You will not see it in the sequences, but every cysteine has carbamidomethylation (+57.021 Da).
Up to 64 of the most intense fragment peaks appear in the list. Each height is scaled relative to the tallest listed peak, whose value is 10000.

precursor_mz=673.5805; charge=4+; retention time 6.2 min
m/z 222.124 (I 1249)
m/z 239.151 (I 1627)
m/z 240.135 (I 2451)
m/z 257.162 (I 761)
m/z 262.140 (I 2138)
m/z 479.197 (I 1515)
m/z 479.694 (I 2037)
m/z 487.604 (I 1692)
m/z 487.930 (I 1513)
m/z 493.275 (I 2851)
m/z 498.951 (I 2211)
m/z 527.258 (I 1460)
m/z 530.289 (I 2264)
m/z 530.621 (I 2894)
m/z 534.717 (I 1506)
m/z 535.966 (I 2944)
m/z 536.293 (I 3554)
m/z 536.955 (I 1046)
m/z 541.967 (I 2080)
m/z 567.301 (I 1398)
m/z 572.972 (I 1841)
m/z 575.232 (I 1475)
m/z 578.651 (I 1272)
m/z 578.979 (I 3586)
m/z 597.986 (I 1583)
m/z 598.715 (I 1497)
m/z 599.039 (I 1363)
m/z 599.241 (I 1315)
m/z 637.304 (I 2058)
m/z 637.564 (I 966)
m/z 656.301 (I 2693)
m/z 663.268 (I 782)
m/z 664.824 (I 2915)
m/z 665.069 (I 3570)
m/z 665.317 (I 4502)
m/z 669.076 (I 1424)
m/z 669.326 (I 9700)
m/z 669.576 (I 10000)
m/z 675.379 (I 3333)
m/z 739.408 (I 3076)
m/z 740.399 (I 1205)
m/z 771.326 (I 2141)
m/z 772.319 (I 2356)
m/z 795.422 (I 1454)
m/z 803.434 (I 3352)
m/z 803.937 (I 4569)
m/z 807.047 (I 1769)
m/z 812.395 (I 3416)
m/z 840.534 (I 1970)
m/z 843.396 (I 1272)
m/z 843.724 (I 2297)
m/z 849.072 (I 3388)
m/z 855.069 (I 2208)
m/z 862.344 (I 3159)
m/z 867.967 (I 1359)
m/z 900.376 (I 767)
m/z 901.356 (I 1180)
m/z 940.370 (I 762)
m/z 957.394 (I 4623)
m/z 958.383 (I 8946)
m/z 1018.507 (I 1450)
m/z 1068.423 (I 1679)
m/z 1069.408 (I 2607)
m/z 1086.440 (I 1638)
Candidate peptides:
1. KQKVEKVKHEDQQQ[+0.9840]GEDEHQDK (fairly confident)
2. KQKVEKVKHEDQQ[+0.9840]QGEDEHQDK (doubtful)
These differ only in where the modification sits.
Mods: deamidation on Q14
Formula: C111H179N35O43
Theoretical neutral mass: 2690.2896 Da
Explained intensity: 60%
Protein match: Beta-casein (CSN2, P05814)
Residues: 33-54
Taxon: Homo sapiens
Precursor neutral mass: 2690.293 Da
Residues the ladder does not order: K3-V7, H9-D11, H19-Q20
Fragment assignments (top candidate):
669.576	parent-NH3++++ 13C
669.326	parent-NH3++++
957.394	y(8)
803.937	b(13)++ 13C
578.979	b(14)+++
812.395	y(20)+++
849.072	b(21)+++
803.434	b(13)++
675.379	b(11)++
862.344	y(14)++
739.408	b(12)++
535.966	b(13)+++
493.275	b(12)+++
656.301	y(5)
1069.408	y(9)-NH3
240.135	b(2)-NH3
855.069	y(21)+++
771.326	y(6)
262.140	y(2)
840.534	b(7)
1068.423	y(9)-H2O
1086.440	y(9)
239.151	b(2)-H2O
597.986	b(15)+++
479.197	y(8)++
534.717	y(9)-H2O++
575.232	y(14)+++
527.258	y(4)
1018.507	b(17)++
669.076	parent-H2O++++
867.967	b(14)++
599.241	y(10)-NH3++
663.268	y(11)-NH3++
900.376	y(7)
940.370	y(8)-NH3
257.162	b(2)

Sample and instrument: The sample material stems from Homo sapiens. Recorded for this sample: material: breast milk. Ions fragmented via HCD.